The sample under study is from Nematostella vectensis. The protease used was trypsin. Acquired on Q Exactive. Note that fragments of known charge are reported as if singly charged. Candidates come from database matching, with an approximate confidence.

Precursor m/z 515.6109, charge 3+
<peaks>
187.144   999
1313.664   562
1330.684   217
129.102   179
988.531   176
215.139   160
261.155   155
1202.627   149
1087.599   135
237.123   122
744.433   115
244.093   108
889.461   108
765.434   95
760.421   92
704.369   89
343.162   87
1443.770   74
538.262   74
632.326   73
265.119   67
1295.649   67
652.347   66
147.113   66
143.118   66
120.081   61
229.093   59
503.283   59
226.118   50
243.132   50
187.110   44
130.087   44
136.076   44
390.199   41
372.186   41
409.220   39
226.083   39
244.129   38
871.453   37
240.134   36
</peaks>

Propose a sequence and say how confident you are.
TLQDVVEKEIENK
Match confidence: confident

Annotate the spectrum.
129.102 [y1-H2O], 130.087 [y1-NH3], 147.113 [y1], 187.144 [a2], 215.139 [b2], 243.132 [internal EI], 244.093 [internal QD], 244.129 [y2-NH3], 261.155 [y2], 343.162 [internal QDV], 372.186 [y3-H2O], 390.199 [y3], 503.283 [y4], 632.326 [y5], 760.421 [y6], 871.453 [y7-H2O], 889.461 [y7], 988.531 [y8], 1087.599 [y9], 1202.627 [y10], 1313.664 [y11-NH3], 1330.684 [y11], 1443.770 [y12]

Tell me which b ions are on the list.
b2.

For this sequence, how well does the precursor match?
Since the calculated m/z is 515.6104, the error works out to +1.0 ppm.

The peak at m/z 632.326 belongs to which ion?
m/z 632.326: y5, the last 5 residues (EIENK), charge 1+.

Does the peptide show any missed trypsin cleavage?
missed=1; after K8.